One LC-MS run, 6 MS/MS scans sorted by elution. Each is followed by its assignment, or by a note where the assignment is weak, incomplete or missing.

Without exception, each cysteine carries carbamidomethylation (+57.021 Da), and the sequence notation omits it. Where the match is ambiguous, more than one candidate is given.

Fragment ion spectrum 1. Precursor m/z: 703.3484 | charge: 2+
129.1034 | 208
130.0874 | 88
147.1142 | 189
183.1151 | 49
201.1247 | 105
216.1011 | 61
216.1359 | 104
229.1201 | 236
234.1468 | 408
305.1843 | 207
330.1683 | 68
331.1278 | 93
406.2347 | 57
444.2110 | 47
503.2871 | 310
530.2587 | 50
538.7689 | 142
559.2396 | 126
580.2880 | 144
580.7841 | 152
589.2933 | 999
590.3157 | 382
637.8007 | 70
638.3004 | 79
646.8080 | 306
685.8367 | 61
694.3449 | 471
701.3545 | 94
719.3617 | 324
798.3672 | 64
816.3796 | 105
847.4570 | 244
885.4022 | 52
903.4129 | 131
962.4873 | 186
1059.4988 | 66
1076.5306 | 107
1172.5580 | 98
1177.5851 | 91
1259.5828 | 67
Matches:
1) LDTNDKESPTASK - 0.99
Peak identities:
129.10: y1-H2O
130.09: y1-NH3
147.11: y1
201.12: a2
216.10: internal TN
216.14: y2-H2O
229.12: b2
234.15: y2
305.18: y3
330.17: b3
331.13: internal DTN
406.23: y4
444.21: b4
503.29: y5
530.26: y10-NH3^2+
538.77: y10^2+
559.24: b5
580.29: y11-H2O^2+
580.78: y11-NH3^2+
589.29: y11^2+
590.32: y6
637.80: y12-H2O^2+
638.30: y12-H2O^2+ isotope
646.81: y12^2+
694.34: prec-H2O^2+
701.35: y7-H2O
719.36: y7
798.37: b7-H2O
816.38: b7
847.46: y8
885.40: b8-H2O
903.41: b8
962.49: y9
1059.50: y10-NH3
1076.53: y10
1172.56: b11
1177.59: y11
1259.58: b12

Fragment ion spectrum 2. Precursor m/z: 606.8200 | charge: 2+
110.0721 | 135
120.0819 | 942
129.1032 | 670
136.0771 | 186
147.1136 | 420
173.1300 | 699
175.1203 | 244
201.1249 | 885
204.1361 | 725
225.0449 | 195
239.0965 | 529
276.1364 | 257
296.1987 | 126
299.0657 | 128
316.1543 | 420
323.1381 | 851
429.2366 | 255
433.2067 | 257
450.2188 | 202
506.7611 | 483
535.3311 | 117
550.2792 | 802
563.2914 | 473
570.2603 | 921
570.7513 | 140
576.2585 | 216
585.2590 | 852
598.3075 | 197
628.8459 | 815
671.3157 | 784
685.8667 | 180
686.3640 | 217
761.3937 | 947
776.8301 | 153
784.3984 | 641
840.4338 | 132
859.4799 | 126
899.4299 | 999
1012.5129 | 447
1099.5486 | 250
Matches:
1) LSLDLTHNN[+0.9840]GK - 0.90
2) LSLDLTHN[+0.9840]NGK - 0.05
Localization is not certain.
Peak identities, assuming the first:
110.07: immonium H
129.10: y1-H2O
147.11: y1
173.13: a2
201.12: b2
204.14: y2
296.20: b3-H2O
316.15: internal SLD
429.24: b4
433.21: y4
450.22: y8^2+
506.76: y9^2+
550.28: y10^2+
570.26: y5
598.31: prec-NH3^2+
671.32: y6
784.40: y7
899.43: y8
1012.51: y9
1099.55: y10

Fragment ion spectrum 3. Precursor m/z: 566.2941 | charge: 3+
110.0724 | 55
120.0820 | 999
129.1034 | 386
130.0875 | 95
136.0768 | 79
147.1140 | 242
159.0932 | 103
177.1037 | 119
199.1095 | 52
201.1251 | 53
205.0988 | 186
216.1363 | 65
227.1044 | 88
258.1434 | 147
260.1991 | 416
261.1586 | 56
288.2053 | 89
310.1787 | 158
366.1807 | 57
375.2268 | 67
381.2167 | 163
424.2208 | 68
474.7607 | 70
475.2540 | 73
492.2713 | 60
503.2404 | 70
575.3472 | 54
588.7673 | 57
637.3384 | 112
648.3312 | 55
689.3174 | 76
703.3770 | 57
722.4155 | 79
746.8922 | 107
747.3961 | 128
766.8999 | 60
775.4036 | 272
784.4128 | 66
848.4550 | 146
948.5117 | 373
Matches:
1) FGSNQSKPEFTVDLK - 0.99
Peak identities:
120.08: immonium F
129.10: y1-H2O
130.09: y1-NH3
147.11: y1
177.10: a2
199.11: internal PE-CO
201.13: internal TV
205.10: b2
216.14: internal SK
227.10: internal PE
260.20: y2
366.18: b7-H2O^2+
375.23: y3
474.76: y8^2+
575.35: y5
689.32: internal PEFTVD
703.38: y12^2+
722.42: y6
746.89: y13^2+
747.40: y13^2+ isotope
775.40: y14^2+
948.51: y8

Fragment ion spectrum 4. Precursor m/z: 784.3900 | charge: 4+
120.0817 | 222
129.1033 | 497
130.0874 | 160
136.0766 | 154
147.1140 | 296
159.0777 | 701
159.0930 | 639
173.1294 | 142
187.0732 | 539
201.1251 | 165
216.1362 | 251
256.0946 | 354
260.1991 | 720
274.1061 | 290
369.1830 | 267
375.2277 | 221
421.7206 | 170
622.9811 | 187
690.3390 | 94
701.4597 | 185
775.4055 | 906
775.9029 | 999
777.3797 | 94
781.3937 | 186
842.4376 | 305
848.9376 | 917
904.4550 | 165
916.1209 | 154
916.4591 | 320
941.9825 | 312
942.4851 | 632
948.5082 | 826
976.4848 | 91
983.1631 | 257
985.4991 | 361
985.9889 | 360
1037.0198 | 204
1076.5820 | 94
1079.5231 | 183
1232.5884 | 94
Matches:
1) LLFTKTQGSSTSWFGSNQSKPEFTVDLK with an M+1 precursor - 0.75
2) LLFTKTQ[+0.9840]GSSTSWFGSNQSKPEFTVDLK - 0.15
The 1 Da shift has two readings: isotope or deamidation.
Peak identities, assuming the first:
120.08: immonium F
129.10: y1-H2O
130.09: y1-NH3
147.11: y1
159.09: immonium W
173.13: internal TV-CO
201.13: internal TV
216.14: internal SK
260.20: y2
375.23: y3
775.41: y14^2+
775.90: y14^2+ isotope
848.94: y15^2+
941.98: y16^2+
942.49: y16^2+ isotope
948.51: y8
976.48: y17-H2O^2+
985.50: y17^2+
985.99: b18^2+
1079.52: y19^2+

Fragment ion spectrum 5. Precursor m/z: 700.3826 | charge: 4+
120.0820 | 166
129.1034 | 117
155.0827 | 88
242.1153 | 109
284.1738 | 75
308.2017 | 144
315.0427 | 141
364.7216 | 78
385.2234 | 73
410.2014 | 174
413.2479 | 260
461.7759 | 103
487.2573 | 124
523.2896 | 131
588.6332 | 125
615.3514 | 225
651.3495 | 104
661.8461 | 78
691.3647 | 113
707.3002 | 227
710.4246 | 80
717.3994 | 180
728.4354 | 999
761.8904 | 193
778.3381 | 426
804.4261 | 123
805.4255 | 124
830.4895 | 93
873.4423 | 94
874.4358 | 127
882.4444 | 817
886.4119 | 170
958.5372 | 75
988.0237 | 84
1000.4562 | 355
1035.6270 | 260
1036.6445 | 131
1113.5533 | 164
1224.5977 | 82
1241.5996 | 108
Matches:
1) KISQSALPPLPGSPAIQINGEWETHK - 0.90
Peak identities:
129.10: y1-H2O
155.08: internal PG
242.12: internal PGS
284.17: y2
308.20: internal LPP
364.72: b7^2+
385.22: y3
413.25: b8^2+
461.78: b9^2+
523.29: internal PGSPAI
588.63: y16^3+
615.35: b6
710.42: b7-H2O
728.44: b7
761.89: y13^2+
873.44: y16-H2O^2+
882.44: y16^2+
886.41: y7
1000.46: y8
1035.63: b10
1241.60: y10

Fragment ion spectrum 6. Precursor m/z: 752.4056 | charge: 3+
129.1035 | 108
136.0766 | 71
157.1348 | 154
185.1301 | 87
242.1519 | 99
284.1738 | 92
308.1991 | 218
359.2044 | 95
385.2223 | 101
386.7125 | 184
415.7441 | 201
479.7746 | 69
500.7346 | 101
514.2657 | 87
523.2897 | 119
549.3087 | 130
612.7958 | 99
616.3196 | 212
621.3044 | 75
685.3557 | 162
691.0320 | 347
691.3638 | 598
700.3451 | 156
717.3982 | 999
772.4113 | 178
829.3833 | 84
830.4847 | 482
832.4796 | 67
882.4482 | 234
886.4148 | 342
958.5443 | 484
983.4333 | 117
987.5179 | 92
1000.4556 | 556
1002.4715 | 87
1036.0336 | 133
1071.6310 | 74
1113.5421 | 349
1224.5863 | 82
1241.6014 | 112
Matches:
1) ALPPLPGSPAIQINGEWETHK - 0.99
Peak identities:
129.10: y1-H2O
157.13: a2
185.13: b2
242.15: internal IQ
284.17: y2
308.20: internal LPP
385.22: y3
500.73: y8^2+
514.27: y4
523.29: internal PGSPAI
549.31: internal PPLPGS
612.80: y10-NH3^2+
621.30: y10^2+
691.03: y19^3+
691.36: y19^3+ isotope
700.35: y5
829.38: y6
830.48: b9
882.45: y16^2+
886.41: y7
983.43: y8-NH3
987.52: y18^2+
1000.46: y8
1036.03: y19^2+
1113.54: y9
1241.60: y10

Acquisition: The analysed material came from Homo sapiens. Peptide fragmentation: HCD.